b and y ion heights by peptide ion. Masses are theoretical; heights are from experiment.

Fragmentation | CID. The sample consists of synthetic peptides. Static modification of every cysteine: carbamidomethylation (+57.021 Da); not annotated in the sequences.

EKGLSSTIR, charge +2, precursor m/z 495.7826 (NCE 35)
-----
mz 861.515 intensity 1 [y8]
mz 816.446 intensity 2 [b8]
mz 733.420 intensity 100 [y7]
mz 703.362 intensity 1 [b7]
mz 676.399 intensity 10 [y6]
mz 602.314 intensity 1 [b6]
mz 563.315 intensity 62 [y5]
mz 515.282 intensity 2 [b5]
mz 476.283 intensity 21 [y4]
mz 431.261 intensity 24 [y8^2]
mz 428.250 intensity 6 [b4]
mz 389.251 intensity 8 [y3]
mz 367.214 intensity 1 [y7^2]
mz 352.185 intensity 1 [b7^2]
mz 338.703 intensity 1 [y6^2]
mz 315.166 intensity 3 [b3]
mz 301.661 intensity 1 [b6^2]
mz 288.203 intensity 3 [y2]
mz 282.161 intensity 1 [y5^2]
mz 258.145 intensity 7 [b2]
mz 238.645 intensity 1 [y4^2]
mz 175.119 intensity 4 [y1]
-----

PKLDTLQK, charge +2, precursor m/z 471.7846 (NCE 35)
-----
mz 845.509 intensity 9 [y7]
mz 796.456 intensity 16 [b7]
mz 717.414 intensity 100 [y6]
mz 668.398 intensity 7 [b6]
mz 604.330 intensity 21 [y5]
mz 555.314 intensity 2 [b5]
mz 489.303 intensity 22 [y4]
mz 454.266 intensity 21 [b4]
mz 423.258 intensity 25 [y7^2]
mz 398.732 intensity 1 [b7^2]
mz 388.255 intensity 2 [y3]
mz 359.211 intensity 1 [y6^2]
mz 339.239 intensity 10 [b3]
mz 334.703 intensity 1 [b6^2]
mz 275.171 intensity 3 [y2]
mz 245.155 intensity 1 [y4^2]
mz 226.155 intensity 26 [b2]
mz 147.113 intensity 3 [y1]
-----

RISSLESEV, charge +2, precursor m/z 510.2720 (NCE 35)
-----
mz 902.458 intensity 73 [b8]
mz 863.436 intensity 1 [y8]
mz 773.415 intensity 25 [b7]
mz 750.352 intensity 3 [y7]
mz 686.383 intensity 58 [b6]
mz 663.320 intensity 3 [y6]
mz 576.288 intensity 3 [y5]
mz 557.341 intensity 17 [b5]
mz 463.203 intensity 10 [y4]
mz 451.733 intensity 100 [b8^2]
mz 444.257 intensity 8 [b4]
mz 387.211 intensity 6 [b7^2]
mz 357.224 intensity 4 [b3]
mz 343.695 intensity 5 [b6^2]
mz 334.161 intensity 20 [y3]
mz 279.174 intensity 1 [b5^2]
mz 270.192 intensity 3 [b2]
mz 247.129 intensity 6 [y2]
-----

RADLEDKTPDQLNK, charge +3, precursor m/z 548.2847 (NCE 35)
-----
mz 1141.548 intensity 1 [b10]
mz 1058.548 intensity 1 [y9]
mz 1026.521 intensity 1 [b9]
mz 943.521 intensity 1 [y8]
mz 929.469 intensity 3 [b8]
mz 828.421 intensity 69 [b7]
mz 815.426 intensity 28 [y7]
mz 748.871 intensity 8 [b13^2]
mz 743.873 intensity 2 [y13^2]
mz 714.378 intensity 100 [y6]
mz 708.354 intensity 1 [y12^2]
mz 700.326 intensity 41 [b6]
mz 691.849 intensity 7 [b12^2]
mz 650.841 intensity 23 [y11^2]
mz 635.307 intensity 4 [b11^2]
mz 617.325 intensity 9 [y5]
mz 585.299 intensity 49 [b5]
mz 571.278 intensity 24 [b10^2]
mz 529.777 intensity 47 [y9^2]
mz 513.764 intensity 2 [b9^2]
mz 502.298 intensity 22 [y4]
mz 472.264 intensity 11 [y8^2]
mz 465.238 intensity 39 [b8^2]
mz 456.257 intensity 46 [b4]
mz 414.714 intensity 2 [b7^2]
mz 408.217 intensity 24 [y7^2]
mz 374.240 intensity 4 [y3]
mz 357.693 intensity 25 [y6^2]
mz 343.172 intensity 17 [b3]
mz 293.153 intensity 1 [b5^2]
mz 261.156 intensity 5 [y2]
mz 228.146 intensity 2 [b2]
-----

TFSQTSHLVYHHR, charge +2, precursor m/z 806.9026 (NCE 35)
-----
mz 1511.750 intensity 1 [y12]
mz 1438.686 intensity 25 [b12]
mz 1364.682 intensity 6 [y11]
mz 1301.627 intensity 27 [b11]
mz 1277.650 intensity 3 [y10]
mz 1164.568 intensity 31 [b10]
mz 1149.591 intensity 29 [y9]
mz 1048.544 intensity 39 [y8]
mz 1001.505 intensity 60 [b9]
mz 961.511 intensity 43 [y7]
mz 902.437 intensity 36 [b8]
mz 824.453 intensity 40 [y6]
mz 789.353 intensity 24 [b7]
mz 756.379 intensity 8 [y12^2]
mz 719.847 intensity 2 [b12^2]
mz 711.369 intensity 61 [y5]
mz 682.845 intensity 62 [y11^2]
mz 651.317 intensity 2 [b11^2]
mz 639.329 intensity 4 [y10^2]
mz 612.300 intensity 100 [y4]
mz 582.788 intensity 1 [b10^2]
mz 575.299 intensity 6 [y9^2]
mz 565.262 intensity 2 [b5]
mz 524.775 intensity 3 [y8^2]
mz 501.256 intensity 1 [b9^2]
mz 481.259 intensity 2 [y7^2]
mz 464.214 intensity 1 [b4]
mz 451.722 intensity 1 [b8^2]
mz 449.237 intensity 31 [y3]
mz 395.180 intensity 1 [b7^2]
mz 336.155 intensity 1 [b3]
mz 312.178 intensity 16 [y2]
mz 249.123 intensity 2 [b2]
-----

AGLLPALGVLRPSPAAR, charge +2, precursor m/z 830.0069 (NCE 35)
-----
mz 1530.948 intensity 1 [y15]
mz 1484.895 intensity 59 [b16]
mz 1417.864 intensity 1 [y14]
mz 1413.858 intensity 7 [b15]
mz 1342.821 intensity 6 [b14]
mz 1304.780 intensity 27 [y13]
mz 1245.768 intensity 23 [b13]
mz 1207.727 intensity 5 [y12]
mz 1158.736 intensity 1 [b12]
mz 1136.690 intensity 5 [y11]
mz 1061.683 intensity 58 [b11]
mz 1023.606 intensity 13 [y10]
mz 966.584 intensity 8 [y9]
mz 905.582 intensity 8 [b10]
mz 867.516 intensity 14 [y8]
mz 794.488 intensity 12 [y16^2]
mz 792.498 intensity 20 [b9]
mz 765.978 intensity 25 [y15^2]
mz 754.432 intensity 11 [y7]
mz 709.436 intensity 33 [y14^2]
mz 707.432 intensity 18 [b15^2]
mz 693.429 intensity 8 [b8]
mz 671.914 intensity 4 [b14^2]
mz 652.893 intensity 86 [y13^2]
mz 636.408 intensity 10 [b7]
mz 623.388 intensity 1 [b13^2]
mz 604.367 intensity 5 [y12^2]
mz 598.331 intensity 100 [y6]
mz 568.849 intensity 11 [y11^2]
mz 531.345 intensity 2 [b11^2]
mz 523.324 intensity 20 [b6]
mz 512.307 intensity 8 [y10^2]
mz 501.278 intensity 3 [y5]
mz 452.287 intensity 8 [b5]
mz 434.262 intensity 1 [y8^2]
mz 414.246 intensity 11 [y4]
mz 355.234 intensity 12 [b4]
mz 317.193 intensity 8 [y3]
mz 246.156 intensity 1 [y2]
mz 242.150 intensity 6 [b3]
-----

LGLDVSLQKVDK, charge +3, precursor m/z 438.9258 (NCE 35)
-----
mz 1031.573 intensity 1 [y9]
mz 954.562 intensity 1 [b9]
mz 916.546 intensity 1 [y8]
mz 826.467 intensity 1 [b8]
mz 817.478 intensity 2 [y7]
mz 730.446 intensity 1 [y6]
mz 698.408 intensity 1 [b7]
mz 617.362 intensity 2 [y5]
mz 601.343 intensity 100 [y11^2]
mz 585.324 intensity 3 [b6]
mz 584.832 intensity 3 [b11^2]
mz 572.832 intensity 59 [y10^2]
mz 527.319 intensity 1 [b10^2]
mz 516.290 intensity 30 [y9^2]
mz 498.292 intensity 1 [b5]
mz 489.303 intensity 1 [y4]
mz 477.785 intensity 1 [b9^2]
mz 458.777 intensity 16 [y8^2]
mz 409.243 intensity 4 [y7^2]
mz 399.224 intensity 5 [b4]
mz 365.727 intensity 2 [y6^2]
mz 361.208 intensity 1 [y3]
mz 309.184 intensity 1 [y5^2]
mz 284.197 intensity 2 [b3]
mz 262.140 intensity 1 [y2]
mz 245.155 intensity 1 [y4^2]
mz 171.113 intensity 8 [b2]
mz 147.113 intensity 2 [y1]
-----

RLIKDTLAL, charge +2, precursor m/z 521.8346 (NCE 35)
-----
mz 911.567 intensity 6 [b8]
mz 886.561 intensity 4 [y8]
mz 840.530 intensity 40 [b7]
mz 773.477 intensity 13 [y7]
mz 727.446 intensity 13 [b6]
mz 660.393 intensity 8 [y6]
mz 626.398 intensity 61 [b5]
mz 532.298 intensity 1 [y5]
mz 511.371 intensity 44 [b4]
mz 456.287 intensity 93 [b8^2]
mz 443.784 intensity 6 [y8^2]
mz 420.769 intensity 45 [b7^2]
mz 417.271 intensity 7 [y4]
mz 387.242 intensity 1 [y7^2]
mz 383.277 intensity 100 [b3]
mz 364.227 intensity 7 [b6^2]
mz 316.223 intensity 4 [y3]
mz 313.703 intensity 9 [b5^2]
mz 270.192 intensity 13 [b2]
mz 256.189 intensity 1 [b4^2]
mz 203.139 intensity 20 [y2]
-----